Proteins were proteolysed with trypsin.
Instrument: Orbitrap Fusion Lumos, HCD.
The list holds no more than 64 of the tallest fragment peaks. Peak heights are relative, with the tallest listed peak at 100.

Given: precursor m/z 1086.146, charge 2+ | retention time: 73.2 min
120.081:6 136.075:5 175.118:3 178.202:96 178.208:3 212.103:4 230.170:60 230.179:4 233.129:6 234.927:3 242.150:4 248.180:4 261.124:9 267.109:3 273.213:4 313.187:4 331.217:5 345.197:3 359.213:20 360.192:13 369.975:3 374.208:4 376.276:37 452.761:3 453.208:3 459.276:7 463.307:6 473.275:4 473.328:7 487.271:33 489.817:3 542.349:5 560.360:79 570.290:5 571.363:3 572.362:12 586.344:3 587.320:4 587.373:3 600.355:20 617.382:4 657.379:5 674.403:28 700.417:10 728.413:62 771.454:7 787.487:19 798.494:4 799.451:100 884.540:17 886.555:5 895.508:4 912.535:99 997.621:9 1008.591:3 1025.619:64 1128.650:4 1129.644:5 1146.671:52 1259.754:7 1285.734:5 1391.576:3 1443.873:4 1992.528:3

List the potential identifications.
1. [TMT6plex]-EQLQALIPYVLNPSK[TMT6plex], high

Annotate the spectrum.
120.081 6 unknown
136.075 5 Imm-Y
175.118 3 unknown
178.202 96 unknown
178.208 3 unknown
212.103 4 NP internal
230.170 60 cleaved tag
230.179 4 unknown
233.129 6 PY-CO internal
234.927 3 unknown
242.150 4 QL internal
248.180 4 unknown
261.124 9 PY internal
267.109 3 unknown
273.213 4 unknown
313.187 4 LQA internal
331.217 5 a1
345.197 3 unknown
359.213 20 b1
360.192 13 PYV internal
369.975 3 unknown
374.208 4 IPY internal
376.276 37 y1
452.761 3 unknown
453.208 3 unknown
459.276 7 a2
463.307 6 y2
473.275 4 IPYV internal
473.328 7 unknown
487.271 33 b2
489.817 3 unknown
542.349 5 y3-H2O
560.360 79 y3
570.290 5 unknown
571.363 3 unknown
572.362 12 a3
586.344 3 unknown
587.320 4 PYVLN internal
587.373 3 unknown
600.355 20 b3
617.382 4 unknown
657.379 5 y4-NH3
674.403 28 y4
700.417 10 a4
728.413 62 b4
771.454 7 a5
787.487 19 y5
798.494 4 unknown
799.451 100 b5
884.540 17 a6
886.555 5 y6
895.508 4 b6-NH3
912.535 99 b6
997.621 9 a7
1008.591 3 b7-NH3
1025.619 64 b7
1128.650 4 y8-H2O
1129.644 5 y8-NH3
1146.671 52 y8
1259.754 7 y9
1285.734 5 b9
1391.576 3 unknown
1443.873 4 y11
1992.528 3 unknown

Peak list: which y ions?
y1, y2, y3, y4, y5, y6, y8, y9 and y11.

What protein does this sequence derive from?
Atlastin-3 (Atl3, Q91YH5), residues 291 to 305.

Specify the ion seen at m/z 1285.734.
The signal at m/z 1285.734 is annotated b9: the first 9 residues (EQLQALIPY), charge 1+.

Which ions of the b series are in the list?
b1, b2, b3, b4, b5, b6, b7 and b9.